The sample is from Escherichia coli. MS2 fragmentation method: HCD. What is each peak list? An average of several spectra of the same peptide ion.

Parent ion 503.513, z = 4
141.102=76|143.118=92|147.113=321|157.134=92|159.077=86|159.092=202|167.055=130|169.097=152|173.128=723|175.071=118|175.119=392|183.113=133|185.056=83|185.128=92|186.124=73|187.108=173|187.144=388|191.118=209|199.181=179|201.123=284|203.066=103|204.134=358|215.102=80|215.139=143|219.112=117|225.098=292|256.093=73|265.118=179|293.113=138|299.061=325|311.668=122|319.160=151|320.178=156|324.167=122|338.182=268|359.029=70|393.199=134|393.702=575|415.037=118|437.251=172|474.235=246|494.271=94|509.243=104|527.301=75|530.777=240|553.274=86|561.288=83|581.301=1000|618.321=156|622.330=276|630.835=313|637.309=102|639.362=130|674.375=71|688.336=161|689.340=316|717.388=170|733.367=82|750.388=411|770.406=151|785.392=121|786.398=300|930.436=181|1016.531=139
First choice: LSHVGQQ[Deamidated]VTLC[Carbamidomethyl]GWVNRR
How sure: 95%
Elemental formula: C86H139N29O25S
Cleavages seen: 10 of 16
Species: Escherichia coli
Identified fragments:
W immonium: 159.092
a2: 173.128
y1: 175.119
b2-H2O: 183.113
int TL-CO: 187.144
b2: 201.123
int TL: 215.139
int SH: 225.098
b6++: 311.668
int SHV: 324.167
b3: 338.182
b4: 437.251
y7++: 474.235
b5: 494.271
y4-NH3: 527.301
y8++: 530.777
y9++: 581.301
b6: 622.330
y10++: 630.835
b7-H2O: 733.367
y6-NH3: 770.406
y7-NH3: 930.436